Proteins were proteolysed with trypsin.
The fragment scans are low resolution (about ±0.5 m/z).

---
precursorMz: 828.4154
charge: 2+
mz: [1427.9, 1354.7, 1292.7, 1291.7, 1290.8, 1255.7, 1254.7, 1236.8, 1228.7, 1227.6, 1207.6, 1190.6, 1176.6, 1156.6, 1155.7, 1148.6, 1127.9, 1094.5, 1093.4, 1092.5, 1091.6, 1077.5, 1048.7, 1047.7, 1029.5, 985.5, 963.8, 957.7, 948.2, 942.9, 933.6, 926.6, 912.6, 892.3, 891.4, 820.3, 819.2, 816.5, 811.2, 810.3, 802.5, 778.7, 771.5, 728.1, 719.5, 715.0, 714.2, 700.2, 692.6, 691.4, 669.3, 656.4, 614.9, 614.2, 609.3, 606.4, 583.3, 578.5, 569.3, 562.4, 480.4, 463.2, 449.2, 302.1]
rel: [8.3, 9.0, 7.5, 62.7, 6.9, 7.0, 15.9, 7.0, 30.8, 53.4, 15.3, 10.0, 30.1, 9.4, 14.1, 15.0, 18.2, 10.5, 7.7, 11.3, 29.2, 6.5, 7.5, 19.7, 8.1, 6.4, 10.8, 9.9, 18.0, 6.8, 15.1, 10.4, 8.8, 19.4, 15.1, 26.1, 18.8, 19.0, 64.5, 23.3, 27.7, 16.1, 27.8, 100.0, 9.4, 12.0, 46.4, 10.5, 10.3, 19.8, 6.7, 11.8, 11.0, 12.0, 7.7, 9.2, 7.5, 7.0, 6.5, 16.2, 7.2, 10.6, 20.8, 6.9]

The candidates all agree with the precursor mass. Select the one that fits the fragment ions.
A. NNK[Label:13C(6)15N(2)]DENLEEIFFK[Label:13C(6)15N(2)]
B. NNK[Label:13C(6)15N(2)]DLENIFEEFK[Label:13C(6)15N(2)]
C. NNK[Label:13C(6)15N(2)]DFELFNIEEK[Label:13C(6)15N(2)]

Candidate A: NNK[Label:13C(6)15N(2)]DENLEEIFFK[Label:13C(6)15N(2)]. b and y ions that find a matching peak: 17 for A, 9 for B and 7 for C.

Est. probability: 99%
Ions assigned: [(302.1, "y2"), (449.2, "y3"), (463.2, "b4-NH3"), (480.4, "b4"), (562.4, "y4"), (609.3, "b5"), (691.4, "y5"), (714.2, "y11 2+"), (771.5, "y12 2+"), (933.6, "y7"), (1047.7, "y8"), (1048.7, "y8 isotope"), (1077.5, "b9-NH3"), (1094.5, "b9"), (1176.6, "y9"), (1190.6, "b10-NH3"), (1207.6, "b10"), (1291.7, "y10"), (1292.7, "y10 isotope"), (1354.7, "b11")]